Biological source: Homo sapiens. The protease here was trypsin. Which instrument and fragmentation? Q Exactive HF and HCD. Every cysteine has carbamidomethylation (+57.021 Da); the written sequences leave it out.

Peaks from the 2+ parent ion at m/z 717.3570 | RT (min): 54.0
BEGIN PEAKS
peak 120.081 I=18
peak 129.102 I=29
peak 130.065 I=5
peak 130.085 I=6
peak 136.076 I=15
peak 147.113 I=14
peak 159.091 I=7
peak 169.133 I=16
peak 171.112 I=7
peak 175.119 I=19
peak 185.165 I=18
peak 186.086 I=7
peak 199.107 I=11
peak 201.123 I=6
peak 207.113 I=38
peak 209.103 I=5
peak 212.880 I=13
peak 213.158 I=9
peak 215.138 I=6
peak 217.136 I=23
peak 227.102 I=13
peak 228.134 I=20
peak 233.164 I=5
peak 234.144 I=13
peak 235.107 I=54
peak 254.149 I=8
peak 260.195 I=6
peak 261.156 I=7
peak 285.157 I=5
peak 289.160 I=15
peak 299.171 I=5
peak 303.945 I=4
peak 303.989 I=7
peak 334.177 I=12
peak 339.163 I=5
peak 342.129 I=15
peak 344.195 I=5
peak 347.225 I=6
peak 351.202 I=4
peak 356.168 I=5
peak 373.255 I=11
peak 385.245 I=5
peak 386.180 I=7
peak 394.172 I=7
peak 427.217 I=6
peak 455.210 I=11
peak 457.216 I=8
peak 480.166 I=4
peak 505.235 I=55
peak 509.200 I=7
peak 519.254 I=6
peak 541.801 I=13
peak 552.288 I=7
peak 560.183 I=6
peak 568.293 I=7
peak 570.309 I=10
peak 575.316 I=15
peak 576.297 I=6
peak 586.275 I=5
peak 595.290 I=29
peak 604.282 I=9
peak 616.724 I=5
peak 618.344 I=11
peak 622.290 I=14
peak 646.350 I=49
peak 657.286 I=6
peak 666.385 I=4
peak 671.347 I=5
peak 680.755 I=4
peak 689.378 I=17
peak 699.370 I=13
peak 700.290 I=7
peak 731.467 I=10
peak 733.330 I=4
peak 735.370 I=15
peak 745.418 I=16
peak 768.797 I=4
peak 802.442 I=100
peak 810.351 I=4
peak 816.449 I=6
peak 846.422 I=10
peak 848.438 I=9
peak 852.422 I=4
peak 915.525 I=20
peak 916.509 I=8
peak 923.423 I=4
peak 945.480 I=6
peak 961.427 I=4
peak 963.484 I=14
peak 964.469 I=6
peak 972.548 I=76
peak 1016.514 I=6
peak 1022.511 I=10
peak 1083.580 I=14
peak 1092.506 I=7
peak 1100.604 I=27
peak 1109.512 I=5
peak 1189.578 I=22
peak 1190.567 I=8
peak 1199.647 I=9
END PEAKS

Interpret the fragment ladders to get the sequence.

The neutral mass calculated from the precursor m/z 717.3570 and charge 2+ is 1432.699 Da.

y fragments, read from the C-terminus, starting with one water and one proton (19.018):
y1 147.113: +128.095 = K
y2 234.144: +87.031 = S
y3 394.172: +160.028 = C(+57.02)
y4 509.200: +115.028 = perhaps D
y5 622.290: +113.090 = L/I
y6 735.370: +113.080 = L/I
y7 848.438: +113.068 = L/I
y8 963.484: +115.046 = D
y10 1189.578: +226.094 = tentatively E + P, order unknown
Step from the final y ion to the whole peptide (MH+): 244.13 = tentatively F + P, or L/I + M, order unknown

From these steps alone: [gap 244.13][gap 226.094]DLLL[gap 115.028]CSK. Each L may be isoleucine.

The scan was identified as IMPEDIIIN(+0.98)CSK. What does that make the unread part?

IM accounts for the 244.13 gap (calc. 244.125).
PE accounts for the 226.094 gap (calc. 226.095).
N(+0.98) accounts for the 115.028 gap (calc. 115.027).
Its calculated mass is 1432.694 Da, and the precursor gives 1432.699.

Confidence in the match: very strong
Fragment matches: 129.102 y_1-H2O | 130.085 y_1-NH3 | 147.113 y_1 | 217.136 a_2 | 234.144 y_2 | 394.172 y_3 | 509.200 y_4 | 595.290 y_10++ | 604.282 y_5-H2O | 622.290 y_5 | 735.370 y_6 | 848.438 y_7 | 945.480 y_8-H2O | 963.484 y_8 | 1022.511 b_9-H2O | 1092.506 y_9 | 1189.578 y_10